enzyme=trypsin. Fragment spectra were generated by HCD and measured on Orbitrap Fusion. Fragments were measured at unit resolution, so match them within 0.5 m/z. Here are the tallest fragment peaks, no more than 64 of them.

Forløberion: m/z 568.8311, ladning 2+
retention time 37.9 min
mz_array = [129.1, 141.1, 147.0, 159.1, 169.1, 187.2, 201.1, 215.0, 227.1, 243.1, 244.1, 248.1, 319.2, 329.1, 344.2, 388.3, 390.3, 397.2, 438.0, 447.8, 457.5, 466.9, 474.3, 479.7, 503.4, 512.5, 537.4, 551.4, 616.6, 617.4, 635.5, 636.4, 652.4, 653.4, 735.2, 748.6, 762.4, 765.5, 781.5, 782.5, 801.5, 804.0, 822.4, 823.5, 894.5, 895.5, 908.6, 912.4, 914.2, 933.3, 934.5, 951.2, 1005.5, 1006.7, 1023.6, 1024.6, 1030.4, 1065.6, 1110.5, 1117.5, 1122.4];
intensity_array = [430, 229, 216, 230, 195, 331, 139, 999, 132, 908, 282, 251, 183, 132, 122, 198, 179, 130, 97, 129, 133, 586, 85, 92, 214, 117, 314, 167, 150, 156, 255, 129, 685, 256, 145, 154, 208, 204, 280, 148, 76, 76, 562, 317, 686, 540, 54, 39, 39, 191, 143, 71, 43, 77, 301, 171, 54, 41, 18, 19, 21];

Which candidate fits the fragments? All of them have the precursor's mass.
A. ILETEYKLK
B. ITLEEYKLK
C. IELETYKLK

Answer: C

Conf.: 0.99
Ions assigned: 129.1: y1-H2O, 147.0: y1, 215.0: a2, 243.1: b2, 388.3: y3, 447.8: y7 2+, 512.5: y8 2+, 551.4: y4, 652.4: y5, 653.4: y5 iso1, 781.5: y6, 782.5: y6 iso1, 894.5: y7, 1005.5: y8-H2O, 1006.7: y8-NH3, 1023.6: y8, 1024.6: y8 iso1